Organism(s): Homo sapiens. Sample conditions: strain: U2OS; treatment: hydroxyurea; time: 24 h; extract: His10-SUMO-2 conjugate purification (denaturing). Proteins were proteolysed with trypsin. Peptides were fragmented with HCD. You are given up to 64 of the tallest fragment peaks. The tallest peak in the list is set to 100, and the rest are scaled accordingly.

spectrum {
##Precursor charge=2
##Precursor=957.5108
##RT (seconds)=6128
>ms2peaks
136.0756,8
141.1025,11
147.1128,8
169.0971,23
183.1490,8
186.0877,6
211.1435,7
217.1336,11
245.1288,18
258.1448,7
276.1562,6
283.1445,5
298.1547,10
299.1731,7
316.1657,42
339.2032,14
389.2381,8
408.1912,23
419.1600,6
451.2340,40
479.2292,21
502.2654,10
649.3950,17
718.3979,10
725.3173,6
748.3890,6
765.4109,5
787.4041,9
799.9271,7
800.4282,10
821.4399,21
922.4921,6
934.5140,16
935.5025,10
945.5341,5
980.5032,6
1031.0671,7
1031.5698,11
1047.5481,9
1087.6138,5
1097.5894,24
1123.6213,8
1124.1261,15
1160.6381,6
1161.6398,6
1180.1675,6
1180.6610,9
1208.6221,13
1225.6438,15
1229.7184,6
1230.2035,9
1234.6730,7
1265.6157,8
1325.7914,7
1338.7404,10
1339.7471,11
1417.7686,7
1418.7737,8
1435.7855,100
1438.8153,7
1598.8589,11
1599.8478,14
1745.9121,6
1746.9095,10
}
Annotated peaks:
136.0756: Y immonium
141.1025: a2
147.1128: y1
169.0971: b2
183.1490: PI-CO internal
211.1435: PI internal
217.1336: PF-CO internal
245.1288: PF internal
258.1448: y2-H2O
276.1562: y2
298.1547: b3-H2O
316.1657: b3
339.2032: PIQ internal
389.2381: y3
408.1912: PFY internal
451.2340: a4
479.2292: b4
502.2654: YPIQ internal
649.3950: y5
718.3979: y12 2+
799.9271: y13 2+
800.4282: y13 2+ isotope
821.4399: y7
934.5140: y8
980.5032: b8
1097.5894: y9
1208.6221: y10-NH3
1225.6438: y10
1265.6157: b11
1338.7404: y11
1339.7471: y11 isotope
1417.7686: y12-H2O
1418.7737: y12-NH3
1435.7855: y12
1598.8589: y13
1745.9121: y14
1746.9095: y14 isotope
Candidates:
* APFYPIQYLGDFLLEK	near certain
Modified residues: none
Elemental formula: C95H136N18O24
Calculated mass: 1912.9975 Da
Precursor mass error: +5.0 ppm
Matched intensity: 74%
Bond coverage: 12 of 15
Measured neutral mass: 1913.007 Da